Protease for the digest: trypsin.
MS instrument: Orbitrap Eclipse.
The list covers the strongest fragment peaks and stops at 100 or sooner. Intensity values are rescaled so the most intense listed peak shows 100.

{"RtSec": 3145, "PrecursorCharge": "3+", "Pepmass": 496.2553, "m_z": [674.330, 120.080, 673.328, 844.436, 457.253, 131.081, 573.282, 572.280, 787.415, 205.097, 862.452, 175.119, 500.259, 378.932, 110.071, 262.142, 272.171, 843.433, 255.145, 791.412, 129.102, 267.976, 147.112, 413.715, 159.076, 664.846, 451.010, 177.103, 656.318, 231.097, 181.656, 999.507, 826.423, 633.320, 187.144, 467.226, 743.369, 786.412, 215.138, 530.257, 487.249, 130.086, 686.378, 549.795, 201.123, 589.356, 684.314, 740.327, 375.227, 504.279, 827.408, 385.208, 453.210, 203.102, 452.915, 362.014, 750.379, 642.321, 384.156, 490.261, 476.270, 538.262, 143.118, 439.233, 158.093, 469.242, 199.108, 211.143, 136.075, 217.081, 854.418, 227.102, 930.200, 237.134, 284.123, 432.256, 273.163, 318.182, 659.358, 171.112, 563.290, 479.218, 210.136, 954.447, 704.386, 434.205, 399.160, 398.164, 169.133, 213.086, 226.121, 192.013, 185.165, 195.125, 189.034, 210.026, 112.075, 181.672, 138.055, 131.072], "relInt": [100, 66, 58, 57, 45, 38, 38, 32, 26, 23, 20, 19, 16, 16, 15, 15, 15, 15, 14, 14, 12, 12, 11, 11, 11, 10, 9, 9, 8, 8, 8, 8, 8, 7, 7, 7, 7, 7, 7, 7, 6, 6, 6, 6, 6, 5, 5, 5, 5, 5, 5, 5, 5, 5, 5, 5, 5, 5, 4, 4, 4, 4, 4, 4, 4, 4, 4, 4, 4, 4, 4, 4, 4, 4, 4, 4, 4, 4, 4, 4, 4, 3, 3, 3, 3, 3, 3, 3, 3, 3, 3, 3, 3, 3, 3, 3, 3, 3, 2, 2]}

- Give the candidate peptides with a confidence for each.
  SATEVHASDLTLDK (90%)

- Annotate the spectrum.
  y8-H2O 844.44 | a2 131.08 | y8 862.45 | y9^2 500.26 | H immonium 110.07 | y2 262.14 | y7 791.41 | y1-H2O 129.10 | y1 147.11 | b2 159.08 | y12^2 664.85 | y12-NH3^2 656.32 | y9 999.51 | internal TEVH 467.23 | y1-NH3 130.09 | y6-H2O 686.38 | y10^2 549.80 | y5 589.36 | y3 375.23 | y4 476.27 | y6 704.39

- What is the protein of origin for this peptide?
  Carboxylic acid reductase (car, Q50631), residues 735 to 748.

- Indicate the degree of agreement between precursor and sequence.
  Calculated m/z: 496.2510; error: +8.7 ppm.

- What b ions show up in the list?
  b2.

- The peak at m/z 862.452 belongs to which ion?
  Ion y8 is the peak at m/z 862.452: the last 8 residues (ASDLTLDK), charge 1+.